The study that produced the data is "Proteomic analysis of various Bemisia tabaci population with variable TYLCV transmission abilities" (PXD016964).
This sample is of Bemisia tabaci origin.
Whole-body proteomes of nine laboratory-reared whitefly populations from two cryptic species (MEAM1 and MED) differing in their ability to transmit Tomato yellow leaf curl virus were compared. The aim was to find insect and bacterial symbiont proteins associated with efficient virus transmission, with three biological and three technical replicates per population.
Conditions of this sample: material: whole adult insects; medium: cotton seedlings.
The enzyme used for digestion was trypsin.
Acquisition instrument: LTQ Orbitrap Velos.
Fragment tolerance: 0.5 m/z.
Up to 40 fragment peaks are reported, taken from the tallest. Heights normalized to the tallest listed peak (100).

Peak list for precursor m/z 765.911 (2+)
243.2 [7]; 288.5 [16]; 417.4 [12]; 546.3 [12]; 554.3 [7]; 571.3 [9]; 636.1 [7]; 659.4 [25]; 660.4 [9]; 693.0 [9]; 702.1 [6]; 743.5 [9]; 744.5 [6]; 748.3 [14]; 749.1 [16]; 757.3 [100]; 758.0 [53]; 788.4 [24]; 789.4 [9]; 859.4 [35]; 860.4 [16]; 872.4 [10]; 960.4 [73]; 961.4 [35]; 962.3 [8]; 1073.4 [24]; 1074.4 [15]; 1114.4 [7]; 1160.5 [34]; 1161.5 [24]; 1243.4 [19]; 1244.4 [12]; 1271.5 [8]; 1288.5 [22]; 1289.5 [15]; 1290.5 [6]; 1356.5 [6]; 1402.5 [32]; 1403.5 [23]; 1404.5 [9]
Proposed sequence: KNQSLTAELEEIR
Assignment confidence: firm
Alternative assignments: none close
Modified residues: none
Share of listed intensity explained: 83%
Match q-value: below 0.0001
Taxon: Bemisia tabaci
Measured neutral mass: 1529.807 Da
Order not fixed by the main ion series: none
Ion assignments: 417.4 = y3 | 546.3 = y4 | 659.4 = y5 | 788.4 = y6 | 859.4 = y7 | 960.4 = y8 | 1073.4 = y9 | 1160.5 = y10 | 1288.5 = y11 | 1402.5 = y12 | 702.1 = y12++ | 243.2 = b2 | 571.3 = b5 | 743.5 = b7 | 872.4 = b8 | 1114.4 = b10 | 1243.4 = b11 | 1356.5 = b12 | 1271.5 = y11-NH3 | 693.0 = y12-H2O++ | 554.3 = b5-NH3 | 757.3 = precursor-H2O++ | 660.4 = y5 iso1 | 789.4 = y6 iso1 | 860.4 = y7 iso1 | 961.4 = y8 iso1 | 1074.4 = y9 iso1 | 1161.5 = y10 iso1 | 1244.4 = b11 iso1 | 1289.5 = y11 iso1 | 1403.5 = y12 iso1